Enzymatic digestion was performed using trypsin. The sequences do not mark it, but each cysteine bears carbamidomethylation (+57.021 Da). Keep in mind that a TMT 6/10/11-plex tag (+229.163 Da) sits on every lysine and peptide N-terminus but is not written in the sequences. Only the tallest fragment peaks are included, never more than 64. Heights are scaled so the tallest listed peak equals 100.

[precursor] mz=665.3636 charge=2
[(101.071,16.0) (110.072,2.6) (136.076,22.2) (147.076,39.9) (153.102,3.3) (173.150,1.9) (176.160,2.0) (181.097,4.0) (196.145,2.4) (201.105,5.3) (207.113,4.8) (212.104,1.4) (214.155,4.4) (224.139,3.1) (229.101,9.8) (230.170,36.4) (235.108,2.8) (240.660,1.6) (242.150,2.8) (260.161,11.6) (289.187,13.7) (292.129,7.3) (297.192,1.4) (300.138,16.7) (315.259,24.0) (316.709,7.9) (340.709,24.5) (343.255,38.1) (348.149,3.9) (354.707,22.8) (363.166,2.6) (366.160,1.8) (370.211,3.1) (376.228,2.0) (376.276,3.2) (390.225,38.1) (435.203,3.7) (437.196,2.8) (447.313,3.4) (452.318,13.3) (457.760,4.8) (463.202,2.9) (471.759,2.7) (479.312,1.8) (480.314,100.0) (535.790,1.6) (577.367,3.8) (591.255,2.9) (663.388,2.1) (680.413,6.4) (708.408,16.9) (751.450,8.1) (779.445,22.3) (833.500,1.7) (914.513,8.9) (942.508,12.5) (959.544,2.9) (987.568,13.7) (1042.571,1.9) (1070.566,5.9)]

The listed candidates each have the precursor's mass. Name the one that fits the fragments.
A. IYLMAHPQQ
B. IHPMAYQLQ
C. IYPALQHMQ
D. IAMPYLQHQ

B (IHPMAYQLQ). For the b and y ions, the match counts are 2 for A, 13 for B, 2 for C and 2 for D.

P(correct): 0.99
Fragment assignments:
- 480.314: b2
- 147.076: y1
- 343.255: b1
- 390.225: b5(2+)
- 230.170: tag ion
- 315.259: a1
- 354.707: b4(2+)
- 779.445: b5
- 136.076: immonium Y
- 708.408: b4
- 300.138: internal PMA
- 101.071: immonium Q
- 452.318: a2
- 942.508: b6
- 260.161: y2
- 229.101: internal PM
- 914.513: a6
- 751.450: a5
- 292.129: internal YQ
- 680.413: a4
- 1070.566: b7
- 201.105: internal PM-CO
- 207.113: internal AY-CO
- 577.367: b3
- 370.211: y3-H2O
- 463.202: internal PMAY
- 242.150: y2-H2O
- 437.196: internal HPMA
- 235.108: internal AY
- 471.759: b6(2+)
- 110.072: immonium H
- 363.166: internal AYQ
- 1042.571: a7
- 366.160: internal HPM
- 535.790: b7(2+)